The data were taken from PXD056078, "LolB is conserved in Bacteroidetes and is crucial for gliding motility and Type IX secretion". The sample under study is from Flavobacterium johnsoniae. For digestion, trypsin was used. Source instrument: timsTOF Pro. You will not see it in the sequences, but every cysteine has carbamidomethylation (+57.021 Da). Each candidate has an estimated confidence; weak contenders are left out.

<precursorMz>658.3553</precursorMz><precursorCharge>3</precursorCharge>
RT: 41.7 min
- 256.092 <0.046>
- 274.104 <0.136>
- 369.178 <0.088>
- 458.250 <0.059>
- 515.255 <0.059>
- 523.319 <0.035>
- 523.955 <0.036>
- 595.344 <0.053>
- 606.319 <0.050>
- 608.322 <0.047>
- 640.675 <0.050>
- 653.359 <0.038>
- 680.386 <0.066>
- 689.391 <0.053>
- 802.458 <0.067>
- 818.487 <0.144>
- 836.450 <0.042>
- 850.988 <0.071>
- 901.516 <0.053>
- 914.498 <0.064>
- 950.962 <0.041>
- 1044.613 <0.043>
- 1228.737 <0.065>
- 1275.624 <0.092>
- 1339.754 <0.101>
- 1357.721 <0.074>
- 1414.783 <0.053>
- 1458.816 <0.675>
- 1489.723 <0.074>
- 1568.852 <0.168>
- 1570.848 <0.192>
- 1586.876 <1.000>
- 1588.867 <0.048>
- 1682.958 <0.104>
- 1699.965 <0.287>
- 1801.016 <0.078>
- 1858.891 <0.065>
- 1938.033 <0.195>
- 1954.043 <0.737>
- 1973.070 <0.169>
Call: DGTLQTEALNKLNELSVK
Conf.: 90%
Other contenders: none found
Chemical formula: C84H145N23O31
Calculated mass: 1972.0477 Da
Precursor mass error: -1.8 ppm
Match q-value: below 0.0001
Protein: Uncharacterized metal-binding protein YceD, DUF177 family (SAMN05444388_111147, A0A1M5TIU1)
Position in protein: 137-154
Organism: Flavobacterium johnsoniae
Residues whose order the peaks leave open: D1-G2, T6-E7, A8-L9, N10-K11, N13-K18
Peaks accounted for: {"b3-18": 256.092, "b3": 274.104, "b4-18": 369.178, "b5": 515.255, "y6": 689.391, "y7": 802.458, "y9": 1044.613, "y11": 1228.737, "y12-18": 1339.754, "y13": 1458.816, "y14-18": 1568.852, "y14": 1586.876, "y15-17": 1682.958, "y15": 1699.965, "y16": 1801.016, "precursor": 1973.070}